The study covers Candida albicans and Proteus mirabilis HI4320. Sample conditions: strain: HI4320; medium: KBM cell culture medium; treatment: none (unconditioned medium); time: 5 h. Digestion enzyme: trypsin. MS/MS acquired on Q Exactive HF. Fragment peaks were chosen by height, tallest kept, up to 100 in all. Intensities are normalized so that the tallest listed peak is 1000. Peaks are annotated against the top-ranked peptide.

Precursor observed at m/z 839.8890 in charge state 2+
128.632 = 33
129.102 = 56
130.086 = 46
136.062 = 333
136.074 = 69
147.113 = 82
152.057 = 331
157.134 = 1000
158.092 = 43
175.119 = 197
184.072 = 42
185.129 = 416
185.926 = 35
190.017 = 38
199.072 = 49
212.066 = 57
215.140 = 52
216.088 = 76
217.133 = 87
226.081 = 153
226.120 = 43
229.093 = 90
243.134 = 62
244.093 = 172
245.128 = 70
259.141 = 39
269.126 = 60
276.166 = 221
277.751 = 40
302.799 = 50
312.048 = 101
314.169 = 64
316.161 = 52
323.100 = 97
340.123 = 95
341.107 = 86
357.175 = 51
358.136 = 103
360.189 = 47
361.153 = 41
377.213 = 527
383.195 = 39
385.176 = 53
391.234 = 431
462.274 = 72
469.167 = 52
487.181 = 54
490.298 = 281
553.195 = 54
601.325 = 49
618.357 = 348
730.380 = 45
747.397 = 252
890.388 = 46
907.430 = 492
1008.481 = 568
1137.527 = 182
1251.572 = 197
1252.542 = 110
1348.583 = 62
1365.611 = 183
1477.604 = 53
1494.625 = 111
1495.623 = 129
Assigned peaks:
175.119	y(1)
276.166	y(2)
377.213	y(3)
490.298	y(4)
618.357	y(5)
747.397	y(6)
907.430	y(7)
1008.481	y(8)
1137.527	y(9)
1251.572	y(10)
1365.611	y(11)
1494.625	y(12)
185.129	b(2)
314.169	b(3)
158.092	y(1)-NH3
259.141	y(2)-NH3
360.189	y(3)-NH3
601.325	y(5)-NH3
730.380	y(6)-NH3
890.388	y(7)-NH3
1348.583	y(11)-NH3
1477.604	y(12)-NH3
157.134	a(2)
215.140	LT internal
226.081	EN-H2O internal
229.093	NN internal
243.134	IE internal
244.093	EN internal
340.123	ENN-H2O internal
357.175	IEN internal
358.136	ENN internal
487.181	ENNE internal
1495.623	y(12) isotope
Possible sequences:
1) AIENNETC[Carbamidomethyl]EQLTTR [secure]
Modifications: carbamidomethylation on C8
Formula: C66H111N21O28S
Precursor error: +0.4 ppm
Matched intensity: 70%
Bonds covered: 12 of 13
Protein match: Cysteine--tRNA ligase (cysS, B4F1M6)
Species: Proteus mirabilis
Neutral mass: 1677.763 Da